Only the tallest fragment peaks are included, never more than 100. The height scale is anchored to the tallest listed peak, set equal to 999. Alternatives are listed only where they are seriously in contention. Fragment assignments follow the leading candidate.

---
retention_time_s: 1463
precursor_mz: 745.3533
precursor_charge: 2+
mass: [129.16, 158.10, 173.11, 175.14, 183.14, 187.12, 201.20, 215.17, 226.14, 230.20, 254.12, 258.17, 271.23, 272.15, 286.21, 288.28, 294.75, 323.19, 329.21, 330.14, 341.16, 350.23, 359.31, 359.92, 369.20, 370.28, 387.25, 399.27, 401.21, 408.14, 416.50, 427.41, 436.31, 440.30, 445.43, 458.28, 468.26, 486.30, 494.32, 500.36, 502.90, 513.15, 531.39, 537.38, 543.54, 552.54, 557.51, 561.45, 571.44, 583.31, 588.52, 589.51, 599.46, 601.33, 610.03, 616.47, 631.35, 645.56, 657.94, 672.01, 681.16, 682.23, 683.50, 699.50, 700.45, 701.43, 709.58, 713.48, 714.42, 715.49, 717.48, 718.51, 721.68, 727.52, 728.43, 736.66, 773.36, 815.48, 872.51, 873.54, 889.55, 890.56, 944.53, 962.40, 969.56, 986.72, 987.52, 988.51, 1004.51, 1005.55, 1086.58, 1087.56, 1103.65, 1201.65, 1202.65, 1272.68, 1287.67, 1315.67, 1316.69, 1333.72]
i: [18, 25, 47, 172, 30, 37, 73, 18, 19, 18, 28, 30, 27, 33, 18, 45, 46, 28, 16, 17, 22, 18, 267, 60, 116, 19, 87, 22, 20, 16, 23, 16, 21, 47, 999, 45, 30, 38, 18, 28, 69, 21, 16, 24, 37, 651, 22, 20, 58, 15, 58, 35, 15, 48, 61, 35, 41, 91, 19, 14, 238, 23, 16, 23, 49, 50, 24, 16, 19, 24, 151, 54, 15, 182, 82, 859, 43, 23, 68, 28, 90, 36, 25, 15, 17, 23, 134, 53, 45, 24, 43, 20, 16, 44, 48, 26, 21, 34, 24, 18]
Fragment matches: 175.14: y1 +R, 288.28: y2 +L, 531.39: y4 +SR, 588.52: y5 +G, 717.48: y6 +E, 889.55: y8 +GD, 445.43: y8²⁺, 1004.51: y9 +D, 502.90: y9²⁺, 552.54: y10²⁺ +V, 645.56: y12²⁺ +AD, 681.16: y13²⁺ +A, 201.20: b2 +EA, 272.15: b3 +A, 387.25: b4 +D, 486.30: b5 +V, 601.33: b6 +D, 773.36: b8 +GD, 1202.65: b12, 1315.67: b13 +L, 158.10: y1-NH3, 271.23: y2-NH3, 571.44: y5-NH3, 699.50: y6-H2O, 700.45: y6-NH3, 815.48: y7-NH3, 872.51: y8-NH3, 987.52: y9-NH3, 1086.58: y10-NH3, 1201.65: y11-NH3, 1272.68: y12-NH3, 183.14: b2-H2O, 254.12: b3-H2O, 369.20: b4-H2O, 468.26: b5-H2O, 173.11: a2, 359.31: a4, 458.28: a5, 1287.67: a13, 736.66: precursor-H2O²⁺, 370.28: b4-H2O iso1, 718.51: y6 iso1, 873.54: y8-NH3 iso1, 890.56: y8 iso1, 988.51: y9-NH3 iso1, 1005.55: y9 iso1, 1087.56: y10-NH3 iso1, 1316.69: b13 iso1
ID: EAADVDGDEGSRLR
Match probability: 0.99
Calculated mass: 1488.6805 Da
Explained intensity: 78%
Cleavages seen: 11 of 13
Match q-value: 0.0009
Protein: Uncharacterized protein (Tb10.26.0630, Q389K6)
Protein positions: 540-553
Taxon: Trypanosoma brucei
Neutral mass: 1488.692 Da

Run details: Taxonomy: Trypanosoma brucei. Experimental condition: strain: procyclic form 29-13; material: mitochondrial extract; extract: streptavidin pulldown of biotinylated proteins; genotype: RESC6-TurboID, RESC14 RNAi. Enzyme: trypsin. Acquisition: HCD on Orbitrap Fusion Lumos. The fragment scans are low resolution (about ±0.5 m/z).